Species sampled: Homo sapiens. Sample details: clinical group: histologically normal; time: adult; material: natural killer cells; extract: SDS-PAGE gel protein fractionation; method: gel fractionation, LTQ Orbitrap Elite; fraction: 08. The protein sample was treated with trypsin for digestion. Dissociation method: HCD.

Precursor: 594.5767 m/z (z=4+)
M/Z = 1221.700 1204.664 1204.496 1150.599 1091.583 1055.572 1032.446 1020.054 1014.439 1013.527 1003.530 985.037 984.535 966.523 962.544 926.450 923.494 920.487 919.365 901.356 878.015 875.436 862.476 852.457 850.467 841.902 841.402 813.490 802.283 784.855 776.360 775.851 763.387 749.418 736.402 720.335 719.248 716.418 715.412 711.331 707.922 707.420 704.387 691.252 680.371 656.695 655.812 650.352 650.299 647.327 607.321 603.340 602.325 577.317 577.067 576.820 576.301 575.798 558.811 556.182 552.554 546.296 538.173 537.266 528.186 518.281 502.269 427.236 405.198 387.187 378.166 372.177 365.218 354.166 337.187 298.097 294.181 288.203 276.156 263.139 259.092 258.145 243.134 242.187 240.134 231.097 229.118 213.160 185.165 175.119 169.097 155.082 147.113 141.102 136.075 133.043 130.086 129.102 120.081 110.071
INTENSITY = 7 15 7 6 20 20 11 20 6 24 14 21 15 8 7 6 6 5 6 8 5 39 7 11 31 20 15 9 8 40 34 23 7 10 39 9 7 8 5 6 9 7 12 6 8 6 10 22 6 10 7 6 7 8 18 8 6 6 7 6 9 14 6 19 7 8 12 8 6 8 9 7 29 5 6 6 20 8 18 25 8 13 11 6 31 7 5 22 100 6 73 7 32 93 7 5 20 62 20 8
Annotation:
- y(1) +K, 147.11
- y(2) +E, 276.16
- y(3) +E, 405.20
- y(4) +L, 518.28
- y(5) +E, 647.33
- y(6) +E, 776.36
- y(7) +V, 875.44
- y(8) +K, 1003.53
- y(8)++, 502.27
- y(9)++ +L, 558.81
- y(17)++, 984.54
- y(17)+++, 656.70
- y(18)++ +A, 1020.05
- y(18)+++, 680.37
- y(19)++ +A, 1055.57
- y(20)+++ +P, 736.40
- y(20)++++, 552.55
- y(21)++++ +P, 576.82
- b(2) +AP, 169.10
- b(4) +PA, 337.19
- y(1)-H2O, 129.10
- y(1)-NH3, 130.09
- y(2)-H2O, 258.15
- y(3)-H2O, 387.19
- a(2), 141.10
- int. PAA, 240.13
- int. EEL-H2O, 354.17
- int. EEL, 372.18
- y(21)++++ iso1, 577.07
- y(21)++++ iso2, 577.32
- y(17)++ iso1, 985.04
Best match: APPAAPTRPSALELKVEELEEK
Est. probability: 99%
Order not shown by the fragments: P6-E13